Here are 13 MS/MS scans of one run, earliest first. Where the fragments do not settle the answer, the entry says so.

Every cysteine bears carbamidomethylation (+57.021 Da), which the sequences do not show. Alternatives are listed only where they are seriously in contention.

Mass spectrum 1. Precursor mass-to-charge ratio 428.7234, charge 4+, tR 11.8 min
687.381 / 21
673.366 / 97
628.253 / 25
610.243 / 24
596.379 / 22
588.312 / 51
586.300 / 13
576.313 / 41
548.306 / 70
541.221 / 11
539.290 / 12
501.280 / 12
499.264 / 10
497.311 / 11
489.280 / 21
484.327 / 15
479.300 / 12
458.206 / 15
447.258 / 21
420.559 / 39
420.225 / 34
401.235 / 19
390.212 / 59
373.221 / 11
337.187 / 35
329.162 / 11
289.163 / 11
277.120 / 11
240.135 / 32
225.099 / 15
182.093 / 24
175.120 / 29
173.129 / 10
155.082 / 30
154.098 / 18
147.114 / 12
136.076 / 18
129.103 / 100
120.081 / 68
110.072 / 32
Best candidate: RIDGGTSDHIDEIKR
Estimated probability: 0.60
Other possibilities: something unlisted, 0.40
Ion assignments:
Imm-H: 110.072
y1: 175.120
b5: 499.264

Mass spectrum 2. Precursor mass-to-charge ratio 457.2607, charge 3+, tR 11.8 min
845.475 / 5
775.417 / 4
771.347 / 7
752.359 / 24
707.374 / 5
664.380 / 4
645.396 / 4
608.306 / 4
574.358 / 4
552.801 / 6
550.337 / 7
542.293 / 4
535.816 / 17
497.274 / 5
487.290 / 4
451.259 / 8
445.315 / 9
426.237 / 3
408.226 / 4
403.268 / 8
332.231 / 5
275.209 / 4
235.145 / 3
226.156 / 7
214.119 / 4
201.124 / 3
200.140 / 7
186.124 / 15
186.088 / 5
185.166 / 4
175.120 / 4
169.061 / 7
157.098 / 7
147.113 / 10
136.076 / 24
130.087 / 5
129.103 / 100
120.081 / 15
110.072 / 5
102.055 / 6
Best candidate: EGLPKAEAEGLKK
Estimated probability: 0.99
Theoretical neutral mass: 1368.7613 Da
Intensity explained: 52%
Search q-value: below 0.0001
Stretches of unproven order: E1-L3, A6-E7, G10-L11
Ion assignments:
y1-H2O: 129.103
y10 2+: 535.816
y1: 147.113
y4: 445.315
prec-H2O 3+: 451.259
b2-H2O: 169.061
a1: 102.055
b7-H2O: 707.374
y1-NH3: 130.087
y8: 845.475
internal-PKAEA: 497.274
y2: 275.209
y9 2+: 487.290
y6: 645.396
y5: 574.358
internal-PKAE: 426.237
Another precursor seems to contribute: AKIDNYNFAGKK [z=3] - b2 200.140, y3 332.231, y4 403.268, b5 542.293, y5 550.337, y6 664.380

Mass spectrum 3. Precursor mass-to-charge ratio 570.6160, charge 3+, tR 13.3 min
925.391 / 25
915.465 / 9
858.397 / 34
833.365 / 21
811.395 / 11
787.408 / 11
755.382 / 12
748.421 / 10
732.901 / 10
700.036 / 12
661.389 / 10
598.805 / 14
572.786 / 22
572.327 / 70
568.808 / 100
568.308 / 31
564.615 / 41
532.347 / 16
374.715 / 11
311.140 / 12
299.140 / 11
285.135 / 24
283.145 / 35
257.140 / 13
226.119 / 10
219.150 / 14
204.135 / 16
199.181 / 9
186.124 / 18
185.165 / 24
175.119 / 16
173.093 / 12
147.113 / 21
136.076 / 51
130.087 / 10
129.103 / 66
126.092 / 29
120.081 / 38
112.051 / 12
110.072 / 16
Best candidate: EAANKFADDSESKLGK
Estimated probability: 0.90
Theoretical neutral mass: 1708.8268 Da
Intensity explained: 30%
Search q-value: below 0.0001
Stretches of unproven order: E1-A2, A3-D9, S12-L14
Ion assignments:
y1-H2O: 129.103
prec-H2O 3+: 564.615
Imm-F: 120.081
y1: 147.113
y2-H2O: 186.124
y2: 204.135
y5: 532.347
y14 2+: 755.382
a2: 173.093
y7 2+: 374.715
y1-NH3: 130.087
y7: 748.421
y6: 661.389

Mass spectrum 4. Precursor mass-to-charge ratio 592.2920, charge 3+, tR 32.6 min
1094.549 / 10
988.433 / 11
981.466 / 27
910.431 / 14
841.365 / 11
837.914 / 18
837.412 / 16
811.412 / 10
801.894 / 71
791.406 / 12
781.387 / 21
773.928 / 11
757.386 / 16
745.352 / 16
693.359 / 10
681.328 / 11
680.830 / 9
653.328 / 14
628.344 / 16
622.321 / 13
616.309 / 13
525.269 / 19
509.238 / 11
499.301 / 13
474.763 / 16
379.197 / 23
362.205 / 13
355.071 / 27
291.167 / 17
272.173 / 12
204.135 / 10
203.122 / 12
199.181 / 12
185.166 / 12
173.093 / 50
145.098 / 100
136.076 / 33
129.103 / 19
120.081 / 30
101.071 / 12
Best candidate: TALEEHLAEGAQYASGK
Estimated probability: 0.99
Theoretical neutral mass: 1773.8533 Da
Intensity explained: 66%
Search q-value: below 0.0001
Stretches of unproven order: G10-A11, G16-K17
Ion assignments:
a2: 145.098
y15 2+: 801.894
b2: 173.093
Imm-Y: 136.076
y10: 981.466
y8: 781.387
y5: 525.269
y1-H2O: 129.103
y16 2+ isotope: 837.914
y3: 291.167
y14 2+: 745.352
y16 2+: 837.412
y6: 653.328
y9: 910.431
y12 2+: 616.309
y4: 362.205
Imm-Q: 101.071
internal-LEEH: 509.238
b6: 681.328
y11: 1094.549
y2: 204.135
y13 2+: 680.830

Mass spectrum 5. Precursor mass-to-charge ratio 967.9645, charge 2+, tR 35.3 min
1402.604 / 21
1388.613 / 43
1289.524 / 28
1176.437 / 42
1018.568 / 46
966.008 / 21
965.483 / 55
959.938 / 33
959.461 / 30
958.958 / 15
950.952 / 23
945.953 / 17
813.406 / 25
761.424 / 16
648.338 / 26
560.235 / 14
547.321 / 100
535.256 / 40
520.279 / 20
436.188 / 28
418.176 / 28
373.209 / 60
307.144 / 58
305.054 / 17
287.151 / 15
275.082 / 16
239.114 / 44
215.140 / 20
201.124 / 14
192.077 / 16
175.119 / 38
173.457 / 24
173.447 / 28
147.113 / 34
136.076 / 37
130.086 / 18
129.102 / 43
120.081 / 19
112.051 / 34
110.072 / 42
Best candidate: FRGEETYAYVGDGTTLR
Estimated probability: 0.60
Other possibilities: something unlisted, 0.40
Ion assignments:
y5: 547.321
internal-GTTL: 373.209
b12: 1388.613
y1: 175.119
Imm-Y: 136.076
prec-NH3 2+: 959.461
Imm-F: 120.081
prec-H2O 2+: 958.958
b2-NH3: 287.151

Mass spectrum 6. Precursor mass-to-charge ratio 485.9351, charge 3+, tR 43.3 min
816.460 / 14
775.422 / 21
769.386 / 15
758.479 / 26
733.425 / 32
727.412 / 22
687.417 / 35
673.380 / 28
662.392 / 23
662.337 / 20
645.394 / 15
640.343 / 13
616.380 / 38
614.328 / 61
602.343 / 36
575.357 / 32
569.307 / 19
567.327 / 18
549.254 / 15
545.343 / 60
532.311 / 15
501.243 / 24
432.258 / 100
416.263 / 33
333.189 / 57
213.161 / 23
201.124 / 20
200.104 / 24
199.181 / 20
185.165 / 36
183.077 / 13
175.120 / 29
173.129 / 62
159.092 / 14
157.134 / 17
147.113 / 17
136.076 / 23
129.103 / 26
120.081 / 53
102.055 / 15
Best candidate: AQLQQAEAALVSAR
Estimated probability: 0.99
Theoretical neutral mass: 1454.7841 Da
Intensity explained: 37%
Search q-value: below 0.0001
Stretches of unproven order: A1-Q2, L3-Q5, S12-A13
Ion assignments:
y4: 432.258
y5: 545.343
y3: 333.189
y6: 616.380
y7: 687.417
y1: 175.120
b2: 200.104
b5: 569.307
b7: 769.386
Imm-E: 102.055
y8: 816.460
b6: 640.343
b2-NH3: 183.077
Another precursor seems to contribute: NKNPLIILESADK [z=3] - y1 147.113, y5 549.254, b5 567.327, y6 662.337, y7 775.422

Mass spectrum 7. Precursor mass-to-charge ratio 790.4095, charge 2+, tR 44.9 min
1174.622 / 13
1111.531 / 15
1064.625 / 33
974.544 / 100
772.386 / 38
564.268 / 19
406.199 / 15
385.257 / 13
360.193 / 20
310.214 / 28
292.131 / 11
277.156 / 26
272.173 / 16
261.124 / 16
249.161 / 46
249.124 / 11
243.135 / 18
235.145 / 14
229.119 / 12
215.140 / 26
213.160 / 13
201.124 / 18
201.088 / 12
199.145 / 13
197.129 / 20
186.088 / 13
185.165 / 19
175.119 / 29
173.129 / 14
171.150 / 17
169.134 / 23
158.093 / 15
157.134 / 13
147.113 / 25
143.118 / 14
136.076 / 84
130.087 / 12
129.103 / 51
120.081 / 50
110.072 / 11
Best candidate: YLEAEPGQYIVAAR
Estimated probability: 0.90
Theoretical neutral mass: 1578.8042 Da
Intensity explained: 34%
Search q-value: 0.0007
Stretches of unproven order: Y1-L2, A4-E5, P6-A13
Ion assignments:
y9: 974.544
Imm-Y: 136.076
a2: 249.161
y1: 175.119
b2: 277.156
y1-NH3: 158.093
b3: 406.199
y11: 1174.622

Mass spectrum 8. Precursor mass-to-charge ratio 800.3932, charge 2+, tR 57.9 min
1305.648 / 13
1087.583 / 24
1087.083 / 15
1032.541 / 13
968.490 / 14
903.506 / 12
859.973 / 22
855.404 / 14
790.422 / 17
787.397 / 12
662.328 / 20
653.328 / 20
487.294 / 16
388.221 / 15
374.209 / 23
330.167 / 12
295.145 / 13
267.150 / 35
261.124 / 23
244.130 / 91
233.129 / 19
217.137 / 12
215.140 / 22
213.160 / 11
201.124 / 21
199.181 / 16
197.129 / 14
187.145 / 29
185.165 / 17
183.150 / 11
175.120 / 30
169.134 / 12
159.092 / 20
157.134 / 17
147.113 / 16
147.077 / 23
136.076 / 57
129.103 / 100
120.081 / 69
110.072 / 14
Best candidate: FFSADELKTWAER
Estimated probability: 0.99
Theoretical neutral mass: 1598.7729 Da
Intensity explained: 28%
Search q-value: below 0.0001
Stretches of unproven order: S3-D5, T9-E12
Ion assignments:
Imm-F: 120.081
a2: 267.150
y1: 175.120
Imm-W: 159.092
y11 2+: 653.328
y5: 662.328
y6: 790.422
y8: 1032.541
b2: 295.145
y11: 1305.648
y7: 903.506

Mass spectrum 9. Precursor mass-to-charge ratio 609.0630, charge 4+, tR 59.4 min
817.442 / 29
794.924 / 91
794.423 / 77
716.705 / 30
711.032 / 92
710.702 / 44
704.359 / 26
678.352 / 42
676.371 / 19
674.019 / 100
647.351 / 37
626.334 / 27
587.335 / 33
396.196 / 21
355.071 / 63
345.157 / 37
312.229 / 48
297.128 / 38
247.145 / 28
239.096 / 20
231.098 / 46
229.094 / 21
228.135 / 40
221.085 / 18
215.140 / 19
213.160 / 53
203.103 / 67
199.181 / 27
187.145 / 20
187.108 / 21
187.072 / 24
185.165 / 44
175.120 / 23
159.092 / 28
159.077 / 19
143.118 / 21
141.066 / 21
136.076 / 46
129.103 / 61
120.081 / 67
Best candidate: ADVQGSAEALKASMEKLDVDTVR
Estimated probability: 0.90
Theoretical neutral mass: 2432.2217 Da
Intensity explained: 26%
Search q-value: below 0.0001
Stretches of unproven order: A1-D2, G5-K16, D18-V22
Ion assignments:
y19 3+: 674.019
y14-NH3 2+ isotope: 794.924
y14-NH3 2+: 794.423
y20 3+: 716.705
y7: 817.442
y6: 704.359
b2: 187.072
y1: 175.120
a2: 159.077

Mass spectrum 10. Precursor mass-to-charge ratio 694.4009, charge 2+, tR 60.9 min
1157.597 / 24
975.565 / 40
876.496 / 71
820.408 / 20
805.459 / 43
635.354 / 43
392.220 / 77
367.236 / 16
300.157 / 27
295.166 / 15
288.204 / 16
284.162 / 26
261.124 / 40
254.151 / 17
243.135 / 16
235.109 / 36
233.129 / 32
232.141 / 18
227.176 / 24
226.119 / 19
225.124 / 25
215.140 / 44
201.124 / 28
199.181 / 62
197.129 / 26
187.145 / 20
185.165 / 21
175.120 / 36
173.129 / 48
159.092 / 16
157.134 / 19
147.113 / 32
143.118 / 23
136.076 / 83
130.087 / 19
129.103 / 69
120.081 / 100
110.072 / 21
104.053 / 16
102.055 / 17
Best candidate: ELGLVAGIPVTYR
Estimated probability: 0.99
Theoretical neutral mass: 1386.7871 Da
Intensity explained: 34%
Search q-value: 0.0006
Stretches of unproven order: E1-L2, G7-I8, P9-Y12
Ion assignments:
Imm-Y: 136.076
y8: 876.496
a2: 215.140
y7: 805.459
y5: 635.354
y9: 975.565
y1: 175.120
b3: 300.157
b2-H2O: 225.124
a1: 102.055
b2: 243.135
internal-GIPV: 367.236

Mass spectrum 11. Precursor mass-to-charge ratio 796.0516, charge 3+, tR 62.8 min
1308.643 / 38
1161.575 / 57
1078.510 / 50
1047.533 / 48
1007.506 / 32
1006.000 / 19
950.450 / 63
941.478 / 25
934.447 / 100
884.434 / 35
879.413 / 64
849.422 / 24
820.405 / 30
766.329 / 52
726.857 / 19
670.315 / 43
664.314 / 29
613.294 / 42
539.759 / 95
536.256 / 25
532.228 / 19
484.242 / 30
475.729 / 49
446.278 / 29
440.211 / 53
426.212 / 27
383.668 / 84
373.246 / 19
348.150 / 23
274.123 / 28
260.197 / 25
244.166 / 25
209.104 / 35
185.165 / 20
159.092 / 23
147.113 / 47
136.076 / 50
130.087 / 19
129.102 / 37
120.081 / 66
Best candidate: AHEGHYAIAQFNINNMEWIK
Estimated probability: 0.99
Theoretical neutral mass: 2385.1324 Da
Intensity explained: 79%
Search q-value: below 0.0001
Stretches of unproven order: A1-H2, E3-H5, N15-E17
Ion assignments:
y7: 934.447
b10 2+: 539.759
b7 2+: 383.668
Imm-F: 120.081
b8: 879.413
b9: 950.450
y9: 1161.575
b8 2+: 440.211
b7: 766.329
Imm-Y: 136.076
b10: 1078.510
b9 2+: 475.729
y8: 1047.533
y1: 147.113
b12 2+: 670.315
b11 2+: 613.294
y10: 1308.643
y1-H2O: 129.102
b2: 209.104
y6: 820.405
y3: 446.278
y2: 260.197
Imm-W: 159.092
b6 2+: 348.150
b13 2+: 726.857
b5: 532.228
y1-NH3: 130.087

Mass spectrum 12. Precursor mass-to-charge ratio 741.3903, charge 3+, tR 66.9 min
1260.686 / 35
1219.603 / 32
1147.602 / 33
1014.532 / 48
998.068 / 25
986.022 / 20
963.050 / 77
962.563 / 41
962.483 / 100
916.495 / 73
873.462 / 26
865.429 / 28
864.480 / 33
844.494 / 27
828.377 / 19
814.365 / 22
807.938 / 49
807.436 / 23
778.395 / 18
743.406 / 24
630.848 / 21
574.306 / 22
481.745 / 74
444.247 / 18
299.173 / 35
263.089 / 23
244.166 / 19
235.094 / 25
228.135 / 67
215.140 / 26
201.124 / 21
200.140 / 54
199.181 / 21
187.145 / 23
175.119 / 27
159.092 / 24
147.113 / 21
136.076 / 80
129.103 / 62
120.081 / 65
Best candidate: KKFDITIGDELPSGIMQMAK
Estimated probability: 0.90
Theoretical neutral mass: 2221.1487 Da
Intensity explained: 43%
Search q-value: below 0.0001
Stretches of unproven order: F3-E10, G14-I15, Q17-A19
Ion assignments:
y9: 962.483
y9 2+: 481.745
Imm-F: 120.081
b2 2+: 129.103
y2-H2O: 200.140
b15 2+: 807.938
b11: 1260.686
b10: 1147.602
y8: 865.429
b16 2+: 873.462
b10 2+: 574.306
y2-NH3: 201.124
b11 2+: 630.848
y1: 147.113
y7: 778.395

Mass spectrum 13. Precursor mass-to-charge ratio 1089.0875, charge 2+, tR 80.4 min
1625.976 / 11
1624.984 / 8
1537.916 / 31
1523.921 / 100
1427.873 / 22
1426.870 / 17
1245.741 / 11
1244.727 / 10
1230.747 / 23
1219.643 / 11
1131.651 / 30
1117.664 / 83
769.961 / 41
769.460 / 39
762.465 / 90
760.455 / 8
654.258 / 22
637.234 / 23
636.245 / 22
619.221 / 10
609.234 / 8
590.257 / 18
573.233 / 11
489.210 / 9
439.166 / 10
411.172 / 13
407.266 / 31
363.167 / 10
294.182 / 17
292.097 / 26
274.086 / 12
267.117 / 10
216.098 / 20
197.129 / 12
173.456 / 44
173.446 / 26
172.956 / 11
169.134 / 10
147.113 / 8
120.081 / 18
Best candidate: GSM[Oxidation]FNTPPVLPIFSALQTLK
Estimated probability: 0.90
Theoretical neutral mass: 2176.1602 Da
Intensity explained: 69%
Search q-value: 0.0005
Stretches of unproven order: G1-M3, P8-V9, P11-F13, S14-L19
Ion assignments:
y14: 1523.921
y14 2+: 762.465
y10: 1117.664
internal-PPVL: 407.266
b3: 292.097
b6-NH3: 637.234
y11: 1230.747
b6-H2O: 636.245
y13 isotope: 1427.873
b6: 654.258
internal-NT: 216.098
Imm-F: 120.081
b6-CH4SO: 590.257
internal-PPV: 294.182
y13: 1426.870
a4: 411.172
internal-PV: 197.129
b3-H2O: 274.086
y15 isotope: 1625.976
internal-FNT: 363.167
internal-PV-CO: 169.134
b4: 439.166
b5-CH4SO: 489.210
y15: 1624.984
y1: 147.113
y7: 760.455

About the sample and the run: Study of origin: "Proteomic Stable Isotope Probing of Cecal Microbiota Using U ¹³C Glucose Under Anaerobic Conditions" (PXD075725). Sample details: organism: mouse cecal microbiota; treatment: 100% U-13C glucose labelling; medium: deoxygenated M9 medium with 0.3 g/L sodium thioglycolate; setting: anaerobic incubation. Enzyme used for proteolysis: trypsin. Acquisition details: instrument Orbitrap Fusion Lumos, fragmentation HCD.